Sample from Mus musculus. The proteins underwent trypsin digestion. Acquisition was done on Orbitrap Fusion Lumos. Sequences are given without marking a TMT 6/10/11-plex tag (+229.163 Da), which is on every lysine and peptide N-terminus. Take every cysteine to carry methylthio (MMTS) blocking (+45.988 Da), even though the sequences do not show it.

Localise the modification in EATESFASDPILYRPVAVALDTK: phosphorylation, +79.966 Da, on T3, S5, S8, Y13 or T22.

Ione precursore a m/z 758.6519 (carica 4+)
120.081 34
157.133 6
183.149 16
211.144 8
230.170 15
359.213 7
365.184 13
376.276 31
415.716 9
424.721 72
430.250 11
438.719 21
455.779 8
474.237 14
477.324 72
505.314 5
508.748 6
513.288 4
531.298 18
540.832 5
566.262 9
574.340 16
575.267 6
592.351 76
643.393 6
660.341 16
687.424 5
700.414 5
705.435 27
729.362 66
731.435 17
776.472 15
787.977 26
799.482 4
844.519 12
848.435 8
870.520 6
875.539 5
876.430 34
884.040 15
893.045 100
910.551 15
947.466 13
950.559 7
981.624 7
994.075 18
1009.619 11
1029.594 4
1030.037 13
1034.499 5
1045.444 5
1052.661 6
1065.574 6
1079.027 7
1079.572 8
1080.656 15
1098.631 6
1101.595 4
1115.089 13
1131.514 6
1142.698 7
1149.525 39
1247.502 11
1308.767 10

The evidence from b3 at 531.298 and b4 at 660.341 fits S5 and not T3. The site that agrees with y16^2+ at 994.075, y17^2+ at 1029.594 and b7 at 1045.444 is S5 and not S8. Putting the modification on S5 matches y12^2+ at 787.977, y14^2+ at 893.045 and y16^2+ at 994.075; putting it on Y13 does not. Answer: S5 (EATES[Phospho]FASDPILYRPVAVALDTK).

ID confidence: 99%
Annotation: y1 = 376.276, y2 = 477.324, y3 = 592.351, y4 = 705.435, y5 = 776.472, y6 = 875.539, y9 = 1142.698, y11^2+ = 731.435, y12^2+ = 787.977, y13^2+ = 844.519, y14^2+ = 893.045, y15^2+ = 950.559, y16^2+ = 994.075, y17^2+ = 1029.594, b1 = 359.213, b2 = 430.250, b3 = 531.298, b4 = 660.341, b7 = 1045.444, b9 = 1247.502, b17^2+ = 1079.027, y3-H2O = 574.340, y4-H2O = 687.424, y14-H2O^2+ = 884.040, b3-H2O = 513.288, b5-H3PO4 = 729.362, b6-H3PO4 = 876.430, b7-H3PO4 = 947.466, b8-H3PO4 = 1034.499, b9-H3PO4 = 1149.525, b17-H3PO4^2+ = 1030.037, b18-H3PO4^2+ = 1079.572, b19-H3PO4^2+ = 1115.089, internal PI-CO = 183.149, internal PI = 211.144, internal PILYR = 643.393, immonium F = 120.081, intact tag = 230.170